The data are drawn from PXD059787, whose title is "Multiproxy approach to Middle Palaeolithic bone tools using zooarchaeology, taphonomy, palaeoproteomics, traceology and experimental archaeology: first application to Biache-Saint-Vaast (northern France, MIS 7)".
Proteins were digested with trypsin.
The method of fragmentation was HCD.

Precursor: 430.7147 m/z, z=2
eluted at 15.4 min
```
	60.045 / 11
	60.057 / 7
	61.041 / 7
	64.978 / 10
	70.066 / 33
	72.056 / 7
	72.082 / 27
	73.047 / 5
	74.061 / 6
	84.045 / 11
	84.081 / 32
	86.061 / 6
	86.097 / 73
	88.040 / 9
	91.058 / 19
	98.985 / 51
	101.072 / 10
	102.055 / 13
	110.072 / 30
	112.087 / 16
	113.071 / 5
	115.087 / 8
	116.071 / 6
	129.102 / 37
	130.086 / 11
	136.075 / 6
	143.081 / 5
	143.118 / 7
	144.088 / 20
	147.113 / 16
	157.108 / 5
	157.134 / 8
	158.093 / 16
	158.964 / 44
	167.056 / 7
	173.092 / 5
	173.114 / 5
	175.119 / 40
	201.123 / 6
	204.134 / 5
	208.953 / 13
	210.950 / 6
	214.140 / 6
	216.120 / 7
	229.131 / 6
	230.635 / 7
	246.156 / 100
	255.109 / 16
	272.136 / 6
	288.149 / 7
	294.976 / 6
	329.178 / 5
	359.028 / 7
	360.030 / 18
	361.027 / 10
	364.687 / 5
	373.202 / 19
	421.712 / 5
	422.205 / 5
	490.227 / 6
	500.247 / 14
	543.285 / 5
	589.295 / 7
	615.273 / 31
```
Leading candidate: DRVEDAR [almost certain, 99%]
Molecular formula: C33H57N13O14
Monoisotopic mass: 859.4148 Da
Error: +0.1 ppm
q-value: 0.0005
Stretches of unproven order: none
Peak identities:
```
	60.045 / 11 (?)
	60.057 / 7 (?)
	61.041 / 7 (?)
	64.978 / 10 (?)
	70.066 / 33 (?)
	72.056 / 7 (?)
	72.082 / 27 (imm(V))
	73.047 / 5 (?)
	74.061 / 6 (?)
	84.045 / 11 (imm(E-H2O))
	84.081 / 32 (?)
	86.061 / 6 (?)
	86.097 / 73 (?)
	88.040 / 9 (a1+)
	91.058 / 19 (?)
	98.985 / 51 (?)
	101.072 / 10 (?)
	102.055 / 13 (imm(E))
	110.072 / 30 (?)
	112.087 / 16 (imm(R-NH3))
	113.071 / 5 (?)
	115.087 / 8 (?)
	116.071 / 6 (?)
	129.102 / 37 (?)
	130.086 / 11 (?)
	136.075 / 6 (?)
	143.081 / 5 (?)
	143.118 / 7 (?)
	144.088 / 20 (?)
	147.113 / 16 (?)
	157.108 / 5 (y1-H2O+)
	157.134 / 8 (?)
	158.093 / 16 (y1-NH3+)
	158.964 / 44 (?)
	167.056 / 7 (?)
	173.092 / 5 (?)
	173.114 / 5 (?)
	175.119 / 40 (y1+)
	201.123 / 6 (?)
	204.134 / 5 (?)
	208.953 / 13 (?)
	210.950 / 6 (?)
	214.140 / 6 (?)
	216.120 / 7 (?)
	229.131 / 6 (y2-NH3+)
	230.635 / 7 (?)
	246.156 / 100 (y2+)
	255.109 / 16 (b2-NH3+)
	272.136 / 6 (b2+)
	288.149 / 7 (?)
	294.976 / 6 (?)
	329.178 / 5 (?)
	359.028 / 7 (?)
	360.030 / 18 (?)
	361.027 / 10 (?)
	364.687 / 5 (y6-NH3++)
	373.202 / 19 (y6++)
	421.712 / 5 (precursor-H2O++)
	422.205 / 5 (precursor-NH3++)
	490.227 / 6 (y4+)
	500.247 / 14 (b4+)
	543.285 / 5 (?)
	589.295 / 7 (y5+)
	615.273 / 31 (b5+)
```